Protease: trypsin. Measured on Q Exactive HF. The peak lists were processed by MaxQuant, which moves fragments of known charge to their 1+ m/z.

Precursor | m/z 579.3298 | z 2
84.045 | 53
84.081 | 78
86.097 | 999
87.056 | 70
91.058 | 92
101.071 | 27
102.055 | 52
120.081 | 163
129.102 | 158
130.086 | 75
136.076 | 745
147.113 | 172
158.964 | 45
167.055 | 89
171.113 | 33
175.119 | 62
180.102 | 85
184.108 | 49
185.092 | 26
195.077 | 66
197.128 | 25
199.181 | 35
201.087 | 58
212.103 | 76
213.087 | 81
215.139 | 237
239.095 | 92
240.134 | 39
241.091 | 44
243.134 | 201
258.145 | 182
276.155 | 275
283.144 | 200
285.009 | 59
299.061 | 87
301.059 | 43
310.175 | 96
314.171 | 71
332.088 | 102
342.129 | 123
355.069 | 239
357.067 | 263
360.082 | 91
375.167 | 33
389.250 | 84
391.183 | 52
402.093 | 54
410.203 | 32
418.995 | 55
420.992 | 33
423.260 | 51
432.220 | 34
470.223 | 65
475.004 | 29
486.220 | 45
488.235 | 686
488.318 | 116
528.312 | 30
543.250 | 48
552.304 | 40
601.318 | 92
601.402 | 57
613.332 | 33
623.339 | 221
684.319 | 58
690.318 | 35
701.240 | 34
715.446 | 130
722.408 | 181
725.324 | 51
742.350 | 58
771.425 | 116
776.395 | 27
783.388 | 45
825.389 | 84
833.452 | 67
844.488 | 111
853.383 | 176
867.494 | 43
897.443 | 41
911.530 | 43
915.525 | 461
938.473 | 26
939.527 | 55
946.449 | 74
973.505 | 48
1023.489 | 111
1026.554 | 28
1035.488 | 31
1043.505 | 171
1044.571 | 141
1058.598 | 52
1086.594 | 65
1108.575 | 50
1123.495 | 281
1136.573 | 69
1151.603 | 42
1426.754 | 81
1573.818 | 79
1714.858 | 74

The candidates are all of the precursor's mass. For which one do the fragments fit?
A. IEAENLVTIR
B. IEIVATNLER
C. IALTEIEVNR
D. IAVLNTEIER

Best fit: A

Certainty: very high
Interpreted peaks: 175.12 = y_1; 389.25 = y_3; 488.32 = y_4; 601.40 = y_5; 715.45 = y_6; 844.49 = y_7; 915.53 = y_8; 1044.57 = y_9; 243.13 = b_2; 314.17 = b_3; 1026.55 = y_9-H2O; 215.14 = a_2; 84.05 = immonium E-H2O; 86.10 = immonium L/I; 87.06 = immonium N; 102.06 = immonium E